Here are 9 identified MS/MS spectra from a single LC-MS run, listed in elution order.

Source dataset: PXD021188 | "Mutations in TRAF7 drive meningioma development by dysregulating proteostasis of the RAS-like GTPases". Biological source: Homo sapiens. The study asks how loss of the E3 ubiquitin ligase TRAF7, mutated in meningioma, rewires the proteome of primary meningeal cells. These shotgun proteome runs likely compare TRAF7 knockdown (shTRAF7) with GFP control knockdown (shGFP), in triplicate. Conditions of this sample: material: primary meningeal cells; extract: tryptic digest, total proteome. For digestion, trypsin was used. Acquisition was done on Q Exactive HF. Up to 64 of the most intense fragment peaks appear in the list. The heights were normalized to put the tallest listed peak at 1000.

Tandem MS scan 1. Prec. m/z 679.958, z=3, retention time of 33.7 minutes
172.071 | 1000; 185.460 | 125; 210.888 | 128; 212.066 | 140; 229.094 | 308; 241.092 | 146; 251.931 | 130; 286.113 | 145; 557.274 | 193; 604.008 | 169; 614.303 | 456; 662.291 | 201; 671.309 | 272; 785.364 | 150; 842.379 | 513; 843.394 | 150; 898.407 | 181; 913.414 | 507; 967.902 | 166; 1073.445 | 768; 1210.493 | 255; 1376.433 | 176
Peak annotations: 557.274 y(7), 614.303 y(8) +G, 671.309 y(9) +G, 785.364 y(10) +N, 842.379 y(11) +G, 913.414 y(12) +A, 1073.445 y(13) +C[Carbamidomethyl], 1210.493 y(14) +H, 662.291 y(15) 2+ +L, 172.071 b(2) +NG, 229.094 b(3) +G, 286.113 b(4) +G, 212.066 b(3)-NH3
Best candidate: NGGGGGGGGSGLHC[Carbamidomethyl]AGNGGGGGGGPR (probable, 90%)
Protein's organism: Homo sapiens

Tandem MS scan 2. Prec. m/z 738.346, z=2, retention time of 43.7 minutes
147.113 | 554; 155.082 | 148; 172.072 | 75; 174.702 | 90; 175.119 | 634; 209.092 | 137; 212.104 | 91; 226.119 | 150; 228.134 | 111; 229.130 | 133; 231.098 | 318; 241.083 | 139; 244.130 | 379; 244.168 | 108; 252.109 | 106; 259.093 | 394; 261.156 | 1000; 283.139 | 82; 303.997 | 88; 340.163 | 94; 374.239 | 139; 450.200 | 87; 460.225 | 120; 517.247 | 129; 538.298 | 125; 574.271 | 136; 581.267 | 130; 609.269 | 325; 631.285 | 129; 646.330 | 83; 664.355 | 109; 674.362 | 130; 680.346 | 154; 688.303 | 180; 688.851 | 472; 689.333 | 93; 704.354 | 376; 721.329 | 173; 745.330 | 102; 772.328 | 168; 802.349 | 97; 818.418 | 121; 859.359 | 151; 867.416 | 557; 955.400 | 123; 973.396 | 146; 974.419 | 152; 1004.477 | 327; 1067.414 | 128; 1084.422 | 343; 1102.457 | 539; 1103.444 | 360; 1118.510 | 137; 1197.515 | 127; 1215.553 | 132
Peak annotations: 147.113 y(1) +K, 261.156 y(2) +N, 374.239 y(3) +I, 704.354 y(6) +SNE, 867.416 y(7) +Y, 1004.477 y(8) +H, 1118.510 y(9) +N, 259.093 b(2) +EE, 609.269 b(5) +VNH, 772.328 b(6) +Y, 859.359 b(7) +S, 973.396 b(8) +N, 1102.457 b(9) +E, 244.130 y(2)-NH3, 241.083 b(2)-H2O, 955.400 b(8)-H2O, 1084.422 b(9)-H2O, 1197.515 b(10)-H2O, 231.098 a(2), 581.267 a(5), 228.134 int IN, 252.109 int NH
Best candidate: EEVNHYSNEINK (confident, 99%)
Protein's organism: Homo sapiens

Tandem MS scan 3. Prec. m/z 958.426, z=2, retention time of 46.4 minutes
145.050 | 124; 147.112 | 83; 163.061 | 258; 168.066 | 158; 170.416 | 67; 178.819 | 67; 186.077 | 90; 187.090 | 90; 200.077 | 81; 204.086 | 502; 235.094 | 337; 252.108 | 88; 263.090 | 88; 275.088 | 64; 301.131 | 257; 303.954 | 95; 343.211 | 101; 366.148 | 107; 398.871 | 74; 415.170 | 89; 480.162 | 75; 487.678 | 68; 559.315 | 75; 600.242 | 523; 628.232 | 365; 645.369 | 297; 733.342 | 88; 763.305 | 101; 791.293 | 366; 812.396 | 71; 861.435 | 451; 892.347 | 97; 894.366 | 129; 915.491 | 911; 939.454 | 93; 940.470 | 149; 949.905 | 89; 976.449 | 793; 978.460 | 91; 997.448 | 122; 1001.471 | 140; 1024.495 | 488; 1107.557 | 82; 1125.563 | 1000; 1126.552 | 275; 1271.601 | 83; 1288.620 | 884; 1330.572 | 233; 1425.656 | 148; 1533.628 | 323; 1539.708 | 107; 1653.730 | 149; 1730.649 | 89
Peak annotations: 147.112 y(1) +K, 645.369 y(5), 861.435 y(7) +SE, 1024.495 y(8) +Y, 1125.563 y(9) +T, 1288.620 y(10) +Y, 1425.656 y(11) +H, 1539.708 y(13) +GG, 1653.730 y(14) +N, 263.090 b(2) +MM, 628.232 b(6), 791.293 b(7) +Y, 892.347 b(8) +T, 1107.557 y(9)-H2O, 1271.601 y(10)-NH3, 733.342 y(12)-NH3 2+, 235.094 a(2), 949.905 prec-NH3 2+, 252.108 int GGH, 366.148 int NGGH, 415.170 int GGHY
Best candidate: MMNGGHYTYSENRVEK (confident, 99%)
Protein's organism: Homo sapiens

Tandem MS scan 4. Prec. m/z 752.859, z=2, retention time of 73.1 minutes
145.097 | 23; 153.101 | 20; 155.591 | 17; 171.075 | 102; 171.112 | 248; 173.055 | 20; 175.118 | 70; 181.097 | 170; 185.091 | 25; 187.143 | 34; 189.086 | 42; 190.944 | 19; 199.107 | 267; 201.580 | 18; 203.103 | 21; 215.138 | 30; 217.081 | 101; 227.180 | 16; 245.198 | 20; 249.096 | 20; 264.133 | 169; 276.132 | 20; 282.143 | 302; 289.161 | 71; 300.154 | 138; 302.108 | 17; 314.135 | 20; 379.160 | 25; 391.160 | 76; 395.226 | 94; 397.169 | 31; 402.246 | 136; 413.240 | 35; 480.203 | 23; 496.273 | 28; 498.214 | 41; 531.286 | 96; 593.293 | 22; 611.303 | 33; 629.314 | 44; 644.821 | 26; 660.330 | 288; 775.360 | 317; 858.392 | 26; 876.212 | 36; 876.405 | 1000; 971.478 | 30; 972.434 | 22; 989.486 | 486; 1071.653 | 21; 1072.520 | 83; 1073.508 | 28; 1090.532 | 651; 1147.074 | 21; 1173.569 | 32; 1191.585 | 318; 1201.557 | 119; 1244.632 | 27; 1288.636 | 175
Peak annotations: 175.118 y(1) +R, 289.161 y(2) +N, 402.246 y(3) +I, 531.286 y(4) +E, 660.330 y(5) +E, 775.360 y(6) +D, 876.405 y(7) +T, 989.486 y(8) +L, 1090.532 y(9) +T, 1191.585 y(10) +T, 1288.636 y(11) +P, 644.821 y(11) 2+, 217.081 b(2) +TD, 314.135 b(3) +P, 629.314 b(6) +TTL, 858.392 y(7)-H2O, 971.478 y(8)-H2O, 1072.520 y(9)-H2O, 1073.508 y(9)-NH3, 1173.569 y(10)-H2O, 397.169 b(4)-H2O, 498.214 b(5)-H2O, 611.303 b(6)-H2O, 189.086 a(2), 171.112 int PT-CO, 181.097 int PT-H2O, 185.091 int TT-H2O, 187.143 int TL-CO, 199.107 int PT, 203.103 int TT, 215.138 int TL, 282.143 int PTT-H2O, 300.154 int PTT, 413.240 int PTTL
Best candidate: TDPTTLTDEEINR (confident, 99%)
Protein's organism: Homo sapiens

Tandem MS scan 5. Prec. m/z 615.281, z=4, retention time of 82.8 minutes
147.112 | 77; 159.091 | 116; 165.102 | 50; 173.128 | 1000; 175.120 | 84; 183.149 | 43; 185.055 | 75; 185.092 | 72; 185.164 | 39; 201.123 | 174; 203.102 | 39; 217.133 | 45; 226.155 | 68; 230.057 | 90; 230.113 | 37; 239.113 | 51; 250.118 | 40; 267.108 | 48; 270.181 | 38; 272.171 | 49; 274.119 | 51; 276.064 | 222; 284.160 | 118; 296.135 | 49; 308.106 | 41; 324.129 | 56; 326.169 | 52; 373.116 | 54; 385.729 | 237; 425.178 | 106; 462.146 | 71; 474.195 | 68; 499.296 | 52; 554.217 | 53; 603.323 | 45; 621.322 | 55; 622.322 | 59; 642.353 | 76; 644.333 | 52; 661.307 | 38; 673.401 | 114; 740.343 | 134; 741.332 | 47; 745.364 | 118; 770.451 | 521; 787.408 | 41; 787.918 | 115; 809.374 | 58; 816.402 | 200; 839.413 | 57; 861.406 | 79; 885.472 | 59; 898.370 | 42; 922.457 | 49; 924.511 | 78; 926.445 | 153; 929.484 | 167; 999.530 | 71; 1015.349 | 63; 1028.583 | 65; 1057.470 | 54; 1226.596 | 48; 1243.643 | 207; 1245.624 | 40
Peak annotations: 147.112 y(1) +K, 673.401 y(6), 770.451 y(7) +P, 385.729 y(7) 2+, 885.472 y(8) +D, 999.530 y(9) +N, 1243.643 y(11) +PF, 622.322 y(11) 2+, 201.123 b(2) +TV, 1226.596 y(11)-NH3, 173.128 a(2), 239.113 int HE-CO, 267.108 int HE, 276.064 int C[Carbamidomethyl]D, 296.135 int TGH, 324.129 int GHE, 425.178 int ETGH, 462.146 int C[Carbamidomethyl]DW, 474.195 int WETG, 159.091 immonium W
Best candidate: TVC[Carbamidomethyl]DWETGHEPFNDPALRGEK (probable, 90%)
Protein's organism: Homo sapiens

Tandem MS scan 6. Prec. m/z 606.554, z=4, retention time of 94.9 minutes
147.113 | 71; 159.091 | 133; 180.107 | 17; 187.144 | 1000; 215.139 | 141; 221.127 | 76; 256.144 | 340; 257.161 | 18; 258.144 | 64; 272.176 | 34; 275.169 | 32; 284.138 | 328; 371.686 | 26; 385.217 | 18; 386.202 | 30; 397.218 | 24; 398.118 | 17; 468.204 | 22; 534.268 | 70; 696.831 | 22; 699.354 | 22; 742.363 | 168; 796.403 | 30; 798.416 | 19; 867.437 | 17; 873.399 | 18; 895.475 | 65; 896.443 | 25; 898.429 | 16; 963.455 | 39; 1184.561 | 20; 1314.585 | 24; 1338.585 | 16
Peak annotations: 147.113 y(1) +K, 275.169 y(2) +Q, 534.268 y(4) +MQ, 742.363 y(6) +HA, 371.686 y(6) 2+, 873.399 y(7) +M, 1314.585 y(11), 963.455 y(16) 2+, 215.139 b(2) +TI, 257.161 y(2)-H2O, 258.144 y(2)-NH3, 385.217 y(3)-H2O, 386.202 y(3)-NH3, 898.429 y(15)-NH3 2+, 187.144 a(2), 256.144 int PW-CO, 284.138 int PW, 397.218 int IPW, 796.403 int PWLENR, 159.091 immonium W
Best candidate: TIPWLENRVPENTMHAMQQK (probable, 90%)
Protein's organism: Homo sapiens

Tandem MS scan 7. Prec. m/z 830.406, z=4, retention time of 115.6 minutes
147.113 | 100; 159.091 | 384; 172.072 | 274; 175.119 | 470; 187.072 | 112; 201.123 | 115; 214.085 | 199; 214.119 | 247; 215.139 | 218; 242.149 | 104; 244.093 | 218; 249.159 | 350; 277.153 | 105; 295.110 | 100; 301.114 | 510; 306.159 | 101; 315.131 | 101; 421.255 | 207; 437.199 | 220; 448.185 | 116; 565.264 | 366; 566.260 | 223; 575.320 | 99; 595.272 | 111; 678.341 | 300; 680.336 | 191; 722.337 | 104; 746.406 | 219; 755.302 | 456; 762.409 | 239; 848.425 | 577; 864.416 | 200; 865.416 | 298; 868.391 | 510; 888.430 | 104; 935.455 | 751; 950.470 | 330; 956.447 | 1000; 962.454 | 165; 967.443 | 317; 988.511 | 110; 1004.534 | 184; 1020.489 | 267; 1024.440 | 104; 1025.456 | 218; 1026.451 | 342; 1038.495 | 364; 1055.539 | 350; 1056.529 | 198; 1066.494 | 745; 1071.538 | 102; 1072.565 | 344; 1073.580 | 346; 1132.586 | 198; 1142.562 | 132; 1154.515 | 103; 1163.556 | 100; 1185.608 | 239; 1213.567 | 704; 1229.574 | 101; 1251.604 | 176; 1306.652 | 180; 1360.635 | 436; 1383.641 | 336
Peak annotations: 147.113 y(1) +K, 595.272 y(5), 755.302 y(6) +C[Carbamidomethyl], 868.391 y(7) +L, 967.443 y(8) +V, 1038.495 y(9) +A, 421.255 b(4), 950.470 b(9), 956.447 b(17) 2+, 1020.489 b(18) 2+ +Q, 888.430 y(15)-H2O 2+
Best candidate: LGLHQQGSEPSYLDRTEQLQAVLC[Carbamidomethyl]STMEK (probable, 90%)
Protein's organism: Homo sapiens

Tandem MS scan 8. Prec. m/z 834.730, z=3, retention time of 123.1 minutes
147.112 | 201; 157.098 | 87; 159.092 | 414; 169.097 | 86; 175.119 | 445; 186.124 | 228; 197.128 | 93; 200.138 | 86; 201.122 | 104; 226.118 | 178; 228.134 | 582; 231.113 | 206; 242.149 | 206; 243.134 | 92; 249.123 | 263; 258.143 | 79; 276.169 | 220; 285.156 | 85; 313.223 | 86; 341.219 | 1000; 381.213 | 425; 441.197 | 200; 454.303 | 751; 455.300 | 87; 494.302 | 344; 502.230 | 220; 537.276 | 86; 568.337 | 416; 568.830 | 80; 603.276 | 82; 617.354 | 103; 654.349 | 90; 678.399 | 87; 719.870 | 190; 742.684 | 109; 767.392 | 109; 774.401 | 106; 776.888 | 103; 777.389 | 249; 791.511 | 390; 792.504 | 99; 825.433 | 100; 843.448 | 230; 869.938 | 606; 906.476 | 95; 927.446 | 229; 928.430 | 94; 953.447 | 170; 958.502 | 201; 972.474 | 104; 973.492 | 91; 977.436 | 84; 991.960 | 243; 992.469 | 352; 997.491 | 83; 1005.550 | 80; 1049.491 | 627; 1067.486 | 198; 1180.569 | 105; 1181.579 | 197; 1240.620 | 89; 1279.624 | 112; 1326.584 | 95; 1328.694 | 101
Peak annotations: 175.119 y(1) +R, 568.337 y(9) 2+, 654.349 y(11) 2+ +GD, 719.870 y(12) 2+ +M, 776.888 y(13) 2+ +N, 869.938 y(14) 2+ +W, 927.446 y(15) 2+ +D, 991.960 y(16) 2+ +E, 1049.491 y(17) 2+ +D, 742.684 y(18) 3+ +K, 906.476 y(7)-NH3, 1005.550 y(8)-NH3, 502.230 b(4)-H2O, 249.123 a(2), 159.092 immonium W, 992.469 y(16) 2+ iso1
Best candidate: EFKDEDWNMGDIVYTLTNRR (probable, 90%)
Protein's organism: Homo sapiens

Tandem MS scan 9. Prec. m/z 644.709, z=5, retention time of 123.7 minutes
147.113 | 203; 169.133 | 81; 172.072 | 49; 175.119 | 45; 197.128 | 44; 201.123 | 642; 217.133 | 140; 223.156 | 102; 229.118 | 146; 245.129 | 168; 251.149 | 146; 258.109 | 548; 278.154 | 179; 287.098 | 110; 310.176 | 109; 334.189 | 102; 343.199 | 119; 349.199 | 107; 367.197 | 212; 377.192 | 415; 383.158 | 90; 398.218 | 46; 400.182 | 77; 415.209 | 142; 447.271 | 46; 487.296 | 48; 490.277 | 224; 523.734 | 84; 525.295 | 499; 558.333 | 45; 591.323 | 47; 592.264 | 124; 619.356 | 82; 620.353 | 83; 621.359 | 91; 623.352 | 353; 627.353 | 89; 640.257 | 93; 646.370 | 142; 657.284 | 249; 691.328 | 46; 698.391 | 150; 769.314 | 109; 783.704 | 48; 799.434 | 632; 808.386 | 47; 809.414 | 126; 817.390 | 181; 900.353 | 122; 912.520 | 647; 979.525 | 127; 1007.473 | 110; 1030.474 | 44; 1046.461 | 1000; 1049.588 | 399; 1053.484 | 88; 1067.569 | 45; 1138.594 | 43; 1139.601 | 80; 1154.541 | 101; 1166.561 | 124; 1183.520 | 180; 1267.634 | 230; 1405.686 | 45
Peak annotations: 147.113 y(1) +K, 278.154 y(2) +M, 415.209 y(3) +H, 691.328 y(5) +FE, 1046.461 y(8) +PEE, 523.734 y(8) 2+, 1183.520 y(9) +H, 592.264 y(9) 2+, 808.386 y(13) 2+, 783.704 y(19) 3+, 817.390 y(20) 3+ +T, 258.109 b(3) +AAD, 657.284 b(7), 640.257 b(7)-NH3, 287.098 int NGD, 398.218 int FLH, 400.182 int DLNG, 769.314 int PEEFEH
Best candidate: AADLNGDLTATREEFTAFLHPEEFEHMK (probable, 90%)
Protein's organism: Homo sapiens